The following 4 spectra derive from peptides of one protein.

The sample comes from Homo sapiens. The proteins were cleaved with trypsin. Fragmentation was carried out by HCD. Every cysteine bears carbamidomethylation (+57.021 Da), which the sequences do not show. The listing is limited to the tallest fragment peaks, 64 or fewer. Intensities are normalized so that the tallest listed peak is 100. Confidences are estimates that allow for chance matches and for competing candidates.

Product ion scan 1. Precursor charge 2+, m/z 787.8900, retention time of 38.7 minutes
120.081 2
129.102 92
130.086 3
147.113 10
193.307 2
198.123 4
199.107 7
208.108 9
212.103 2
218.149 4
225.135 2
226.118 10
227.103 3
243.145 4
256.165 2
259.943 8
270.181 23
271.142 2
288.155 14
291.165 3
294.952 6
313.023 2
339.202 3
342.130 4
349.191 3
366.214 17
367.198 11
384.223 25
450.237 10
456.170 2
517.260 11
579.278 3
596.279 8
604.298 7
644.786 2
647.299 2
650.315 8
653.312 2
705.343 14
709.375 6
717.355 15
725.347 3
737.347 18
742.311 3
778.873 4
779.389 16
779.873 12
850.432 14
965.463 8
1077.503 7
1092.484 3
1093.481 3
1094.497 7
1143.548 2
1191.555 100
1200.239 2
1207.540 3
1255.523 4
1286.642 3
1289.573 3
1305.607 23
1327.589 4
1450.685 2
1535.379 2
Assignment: (+42.01)-VKNPEDLSAETMAK (99%)
Fragment matches:
m/z 129.10: y1-18
m/z 130.09: y1-17
m/z 147.11: y1
m/z 199.11: int(PE-28)
m/z 212.10: int(NP)
m/z 218.15: y2
m/z 227.10: int(PE)
m/z 243.15: int(KN)
m/z 270.18: b2
m/z 342.13: int(PED)
m/z 349.19: y3
m/z 366.21: b3-18
m/z 367.20: b3-17
m/z 384.22: b3
m/z 450.24: y4
m/z 456.17: int(NPED)
m/z 579.28: y5
m/z 596.28: y11^2+
m/z 644.79: y12-17^2+
m/z 650.32: y6
m/z 653.31: y12^2+
m/z 717.36: y13^2+
m/z 725.35: b6
m/z 737.35: y7
m/z 778.87: p-18^2+
m/z 779.39: p-17^2+
m/z 850.43: y8
m/z 965.46: y9
m/z 1094.50: y10
m/z 1191.56: y11
m/z 1305.61: y12

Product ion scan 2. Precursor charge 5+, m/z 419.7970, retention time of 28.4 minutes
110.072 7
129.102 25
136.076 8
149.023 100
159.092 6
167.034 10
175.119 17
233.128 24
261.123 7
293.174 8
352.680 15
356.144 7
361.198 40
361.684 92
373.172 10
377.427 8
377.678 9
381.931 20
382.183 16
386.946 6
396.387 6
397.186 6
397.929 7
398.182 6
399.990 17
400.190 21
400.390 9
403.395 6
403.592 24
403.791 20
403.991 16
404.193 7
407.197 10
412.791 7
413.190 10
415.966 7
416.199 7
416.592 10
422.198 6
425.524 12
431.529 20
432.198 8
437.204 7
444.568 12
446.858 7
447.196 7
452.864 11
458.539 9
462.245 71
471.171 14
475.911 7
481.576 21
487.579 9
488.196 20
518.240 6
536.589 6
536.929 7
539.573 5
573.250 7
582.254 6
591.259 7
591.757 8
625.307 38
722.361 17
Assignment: KEDDM(+15.99)ETKKDHPYTWR (99%)
Fragment matches:
m/z 110.07: H immonium
m/z 136.08: Y immonium
m/z 159.09: W immonium
m/z 175.12: y1
m/z 233.13: int(PY-28)
m/z 261.12: int(PY)
m/z 352.68: y5-18^2+
m/z 356.14: b3-17
m/z 361.20: y2
m/z 361.68: y5^2+
m/z 373.17: b3
m/z 398.18: int(HPY)
m/z 416.20: p-18^5+
m/z 444.57: y10^3+
m/z 458.54: b11^3+
m/z 462.25: y3
m/z 471.17: b4-17
m/z 487.58: y11^3+
m/z 488.20: b4
m/z 536.59: y12^3+
m/z 625.31: y4
m/z 722.36: y5

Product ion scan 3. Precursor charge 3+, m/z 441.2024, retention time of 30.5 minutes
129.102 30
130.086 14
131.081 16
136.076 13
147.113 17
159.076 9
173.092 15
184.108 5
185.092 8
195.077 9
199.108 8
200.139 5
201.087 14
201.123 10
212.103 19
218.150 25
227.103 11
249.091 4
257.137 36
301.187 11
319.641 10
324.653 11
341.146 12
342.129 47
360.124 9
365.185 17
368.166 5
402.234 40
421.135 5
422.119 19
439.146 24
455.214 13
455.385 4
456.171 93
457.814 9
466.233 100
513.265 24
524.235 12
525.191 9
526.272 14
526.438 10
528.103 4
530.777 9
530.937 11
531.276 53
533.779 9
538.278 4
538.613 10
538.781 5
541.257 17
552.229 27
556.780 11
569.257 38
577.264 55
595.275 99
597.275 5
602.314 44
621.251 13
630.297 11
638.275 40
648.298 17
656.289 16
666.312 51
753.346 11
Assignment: NPEDLSAETM(+15.99)AK (99%)
Fragment matches:
m/z 129.10: y1-18
m/z 130.09: y1-17
m/z 131.08: int(SA-28)
m/z 147.11: y1
m/z 159.08: int(SA)
m/z 173.09: int(AE-28)
m/z 184.11: a2
m/z 195.08: b2-17
m/z 199.11: int(PE-28)
m/z 200.14: y2-18
m/z 201.09: int(AE)
m/z 201.12: y2-17
m/z 212.10: b2
m/z 218.15: y2
m/z 227.10: int(PE)
m/z 249.09: int(TM(+15.99))
m/z 301.19: y3-64
m/z 324.65: y6-18^2+
m/z 341.15: b3
m/z 342.13: int(PED)
m/z 365.19: y3
m/z 402.23: y4-64
m/z 439.15: b4-17
m/z 455.21: int(PEDL)
m/z 456.17: b4
m/z 466.23: y4
m/z 531.28: y5-64
m/z 552.23: b5-17
m/z 569.26: b5
m/z 577.26: y5-18
m/z 595.28: y5
m/z 602.31: y6-64
m/z 638.28: b6-18
m/z 648.30: y6-18
m/z 656.29: b6
m/z 666.31: y6
m/z 753.35: y7

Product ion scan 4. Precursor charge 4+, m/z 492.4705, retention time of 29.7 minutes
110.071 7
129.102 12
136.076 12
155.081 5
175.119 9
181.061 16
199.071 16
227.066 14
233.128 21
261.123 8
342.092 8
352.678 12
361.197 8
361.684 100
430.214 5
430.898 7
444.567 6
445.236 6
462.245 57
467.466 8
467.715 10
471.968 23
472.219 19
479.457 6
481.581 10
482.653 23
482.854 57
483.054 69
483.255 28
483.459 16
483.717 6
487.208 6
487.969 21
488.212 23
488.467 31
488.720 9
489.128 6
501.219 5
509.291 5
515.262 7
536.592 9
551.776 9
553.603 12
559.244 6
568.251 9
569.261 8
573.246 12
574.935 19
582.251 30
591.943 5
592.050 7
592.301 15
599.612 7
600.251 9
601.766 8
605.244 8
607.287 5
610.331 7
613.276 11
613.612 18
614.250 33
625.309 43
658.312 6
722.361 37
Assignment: EDDM(+15.99)ETKKDHPYTWR (99%)
Fragment matches:
m/z 110.07: H immonium
m/z 136.08: Y immonium
m/z 175.12: y1
m/z 227.07: b2-18
m/z 233.13: int(PY-28)
m/z 261.12: int(PY)
m/z 342.09: b3-18
m/z 352.68: y5-18^2+
m/z 361.20: y2
m/z 361.68: y5^2+
m/z 430.21: y6^2+
m/z 444.57: y10^3+
m/z 462.25: y3
m/z 487.97: p-18^4+
m/z 488.21: p-17^4+
m/z 488.47: p-17^4+ isotope
m/z 488.72: p-17^4+ 2nd isotope
m/z 489.13: b4-18
m/z 536.59: y12^3+
m/z 551.78: y8^2+
m/z 574.94: y13^3+
m/z 613.28: y14^3+
m/z 613.61: y14^3+ isotope
m/z 614.25: b10-18^2+
m/z 625.31: y4
m/z 722.36: y5

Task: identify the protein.
Protein phosphatase methylesterase 1 (PPME1, Q9Y570).

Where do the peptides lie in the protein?
VKNPEDLSAETMAK (120-133), NPEDLSAETMAK (122-133), KEDDMETKKDHPYTWR (273-288), EDDMETKKDHPYTWR (274-288).

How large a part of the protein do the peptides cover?
covered=30; length=386 residues; coverage=8%